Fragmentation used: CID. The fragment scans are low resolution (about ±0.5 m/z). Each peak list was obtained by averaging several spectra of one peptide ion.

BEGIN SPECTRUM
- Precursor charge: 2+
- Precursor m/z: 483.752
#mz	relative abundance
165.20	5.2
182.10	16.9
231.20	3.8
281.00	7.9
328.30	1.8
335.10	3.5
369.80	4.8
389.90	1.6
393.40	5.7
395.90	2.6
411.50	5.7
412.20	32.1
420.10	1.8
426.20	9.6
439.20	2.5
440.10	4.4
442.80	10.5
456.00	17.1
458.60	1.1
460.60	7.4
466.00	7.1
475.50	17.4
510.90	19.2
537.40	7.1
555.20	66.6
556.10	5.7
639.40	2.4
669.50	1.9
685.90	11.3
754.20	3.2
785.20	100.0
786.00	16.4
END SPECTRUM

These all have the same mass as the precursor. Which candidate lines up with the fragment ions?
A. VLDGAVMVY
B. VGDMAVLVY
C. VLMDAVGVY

A: VLDGAVMVY.

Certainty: almost certain, 99%
Fragment assignments:
182.10  y1
281.00  y2
412.20  y3
456.00  b5
475.50  prec-NH3²⁺
510.90  y4
555.20  b6
556.10  b6 isotope
754.20  y7
785.20  b8